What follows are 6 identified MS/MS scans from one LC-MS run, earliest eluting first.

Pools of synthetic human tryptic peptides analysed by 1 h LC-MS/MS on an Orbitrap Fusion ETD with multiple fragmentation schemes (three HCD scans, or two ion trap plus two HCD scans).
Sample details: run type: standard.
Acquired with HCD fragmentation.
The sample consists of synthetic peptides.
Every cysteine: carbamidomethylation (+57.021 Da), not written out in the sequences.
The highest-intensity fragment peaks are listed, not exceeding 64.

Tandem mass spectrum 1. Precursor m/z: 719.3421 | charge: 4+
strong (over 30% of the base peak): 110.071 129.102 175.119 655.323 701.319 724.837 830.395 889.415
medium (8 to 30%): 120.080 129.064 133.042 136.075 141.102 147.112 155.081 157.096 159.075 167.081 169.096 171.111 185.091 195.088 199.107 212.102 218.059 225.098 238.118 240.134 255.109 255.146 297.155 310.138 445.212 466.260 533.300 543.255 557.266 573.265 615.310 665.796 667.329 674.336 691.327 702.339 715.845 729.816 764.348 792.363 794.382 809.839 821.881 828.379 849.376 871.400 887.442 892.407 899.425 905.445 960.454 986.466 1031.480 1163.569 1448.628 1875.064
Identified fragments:
110.071 imm. H
889.415 y8
175.119 y1
724.837 b13 2+
830.395 b15 2+
133.042 imm. C(cam)
691.327 y6
960.454 y9
445.212 y8 2+
715.845 b13-H2O 2+
792.363 y7
255.146 y2-NH3
225.098 b2
667.329 b12 2+
1031.480 y10
821.881 b15-NH3 2+
240.134 internal AAP
871.400 y8-H2O
Suggested sequence: HSTQDKSLHLEGDPNPSAAPTSTCAPR
Probability correct: 0.90
Observed mass: 2873.339 Da

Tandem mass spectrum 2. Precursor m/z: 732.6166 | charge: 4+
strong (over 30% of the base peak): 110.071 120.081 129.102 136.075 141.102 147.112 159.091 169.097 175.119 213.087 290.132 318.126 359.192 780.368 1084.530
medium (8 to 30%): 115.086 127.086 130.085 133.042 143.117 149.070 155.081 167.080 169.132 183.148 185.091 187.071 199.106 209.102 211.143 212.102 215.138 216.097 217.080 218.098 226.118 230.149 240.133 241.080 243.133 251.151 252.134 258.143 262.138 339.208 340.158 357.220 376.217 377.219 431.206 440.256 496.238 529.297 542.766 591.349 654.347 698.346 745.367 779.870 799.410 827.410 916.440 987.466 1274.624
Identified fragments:
359.192 y3
129.102 y1-H2O
290.132 a2
159.091 imm. W
318.126 b2
147.112 y1
1084.530 y11
226.118 internal PAG
916.440 y9
130.085 y1-NH3
262.138 y2
987.466 y10
799.410 y23 3+
431.206 b3
340.158 internal PAGN
542.766 y11 2+
529.297 y5
745.367 y7
Suggested sequence: WMITKKPPTVSESQETPAGNSEGLPDK
Probability correct: 0.90
Observed mass: 2926.437 Da

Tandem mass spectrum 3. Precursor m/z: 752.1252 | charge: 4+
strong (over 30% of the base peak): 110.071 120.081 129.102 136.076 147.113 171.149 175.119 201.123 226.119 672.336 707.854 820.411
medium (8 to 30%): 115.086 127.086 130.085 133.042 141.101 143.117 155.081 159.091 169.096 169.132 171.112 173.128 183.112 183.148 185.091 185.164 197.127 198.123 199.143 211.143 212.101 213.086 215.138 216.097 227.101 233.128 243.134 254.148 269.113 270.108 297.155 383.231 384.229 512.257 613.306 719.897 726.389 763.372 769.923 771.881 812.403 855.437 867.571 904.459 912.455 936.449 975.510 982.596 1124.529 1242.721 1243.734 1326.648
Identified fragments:
820.411 y15 2+
110.071 imm. H
672.336 y12 2+
175.119 y1
120.081 imm. F
707.854 y13 2+
855.437 b7
297.155 internal PQA
270.108 internal GPD
771.881 y14 2+
1124.529 b10
763.372 y14-NH3 2+
726.389 b6
613.306 b5
512.257 b4
912.455 b8
1326.648 y12-NH3
Suggested sequence: VFQHTLEGPDLEPQAPASSEEANRVQR
Probability correct: 0.90
Observed mass: 3004.472 Da

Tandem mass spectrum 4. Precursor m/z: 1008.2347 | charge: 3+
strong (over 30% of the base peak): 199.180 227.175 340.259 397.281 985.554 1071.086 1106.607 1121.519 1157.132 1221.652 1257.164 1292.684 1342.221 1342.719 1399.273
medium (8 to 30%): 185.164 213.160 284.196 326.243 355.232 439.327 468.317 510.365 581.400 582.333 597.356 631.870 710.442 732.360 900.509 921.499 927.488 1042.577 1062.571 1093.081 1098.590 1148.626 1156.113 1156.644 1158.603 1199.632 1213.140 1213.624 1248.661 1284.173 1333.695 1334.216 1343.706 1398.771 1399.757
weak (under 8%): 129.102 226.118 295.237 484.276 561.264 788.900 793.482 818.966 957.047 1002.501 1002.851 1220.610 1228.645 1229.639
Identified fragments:
1257.164 y22 2+
1071.086 y18 2+
1292.684 y23 2+
1157.132 y20 2+
227.175 b2
1106.607 y19 2+
1221.652 y21 2+
340.259 b3
1342.719 y24 2+ isotope
985.554 y16 2+
199.180 a2
1399.273 y25 2+ isotope
1342.221 y24 2+
397.281 internal IIVA
1042.577 y17 2+
582.333 y9 2+
1398.771 y25 2+
439.327 b4
1284.173 y23-NH3 2+
1213.140 y21-NH3 2+
1248.661 y22-NH3 2+
510.365 b5
581.400 b6
284.196 internal IVA
1333.695 y24-NH3 2+
900.509 y14 2+
1148.626 y20-NH3 2+
185.164 internal IV-CO
355.232 internal IVAA
213.160 internal IV
631.870 y10 2+
326.243 internal IIV
1062.571 y18-NH3 2+
710.442 b7
957.047 y15 2+
818.966 y13 2+
129.102 y1-H2O
793.482 b8-H2O
Suggested sequence: LIIVAAETAGNGLYNFIVPLRAYYRPK
Probability correct: 0.99
Observed mass: 3021.682 Da

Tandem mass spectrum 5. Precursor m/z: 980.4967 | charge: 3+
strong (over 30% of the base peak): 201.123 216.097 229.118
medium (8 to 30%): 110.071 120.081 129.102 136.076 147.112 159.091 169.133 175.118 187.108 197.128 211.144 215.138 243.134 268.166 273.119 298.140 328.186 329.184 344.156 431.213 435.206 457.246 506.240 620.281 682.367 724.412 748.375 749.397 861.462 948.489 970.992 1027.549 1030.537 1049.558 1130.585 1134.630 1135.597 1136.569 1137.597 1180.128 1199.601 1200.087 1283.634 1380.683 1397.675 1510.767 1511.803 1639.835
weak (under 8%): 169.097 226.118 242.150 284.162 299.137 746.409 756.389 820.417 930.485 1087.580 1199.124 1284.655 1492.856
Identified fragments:
201.123 a2
229.118 b2
216.097 internal SQ
1397.675 y12
748.375 y6
620.281 y5
1136.569 y10
328.186 b3
120.081 imm. F
129.102 y1-H2O
948.489 y8
215.138 internal LT
1283.634 y11
970.992 y17 2+
1510.767 y13
273.119 internal SQG
187.108 internal VS
435.206 y3
1049.558 y9
329.184 internal SQL
1639.835 y14
861.462 y7
506.240 y4
197.128 internal LT-H2O
344.156 internal SQGA
431.213 internal TSLE
1027.549 y18 2+
1380.683 y12-NH3
243.134 internal LE
147.112 y1
169.097 internal VS-H2O
930.485 y8-H2O
242.150 internal QL
820.417 y14 2+
1199.124 y22 2+
Suggested sequence: DLVSQGASQLTSLEINFSTSIKNACQK
Probability correct: 0.99
Observed mass: 2938.468 Da

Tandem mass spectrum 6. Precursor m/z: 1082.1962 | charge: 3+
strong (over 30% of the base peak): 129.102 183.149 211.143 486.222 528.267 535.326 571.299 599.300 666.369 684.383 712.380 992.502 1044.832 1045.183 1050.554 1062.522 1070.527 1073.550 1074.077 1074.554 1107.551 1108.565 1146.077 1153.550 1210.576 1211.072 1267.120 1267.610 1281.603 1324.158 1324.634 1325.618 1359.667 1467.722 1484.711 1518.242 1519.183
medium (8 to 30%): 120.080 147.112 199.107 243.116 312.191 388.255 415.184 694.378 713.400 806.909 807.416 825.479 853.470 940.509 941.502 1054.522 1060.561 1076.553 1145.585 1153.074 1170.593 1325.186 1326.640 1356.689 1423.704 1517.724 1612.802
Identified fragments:
1211.072 y19 2+ isotope
599.300 b6
1070.527 y8
1281.603 b22-NH3 2+
712.380 b7
183.149 a2
211.143 b2
535.326 y4
1210.576 y19 2+
129.102 y1-H2O
666.369 y5
1062.522 y17-H2O 2+
1484.711 y12
486.222 internal PTSEA
528.267 b5
1267.120 y20 2+
807.416 y13 2+ isotope
1153.074 y18 2+
415.184 internal PTSE
147.112 y1
941.502 y7
1423.704 y23 2+
694.378 b7-H2O
120.080 imm. F
940.509 b9
1612.802 y13
388.255 y3
825.479 b8
312.191 b3
806.909 y13 2+
1517.724 y25 2+
Suggested sequence: LPTSEALLDYQCQIKEDAVEQFMFQIK
Probability correct: 0.99
Observed mass: 3243.567 Da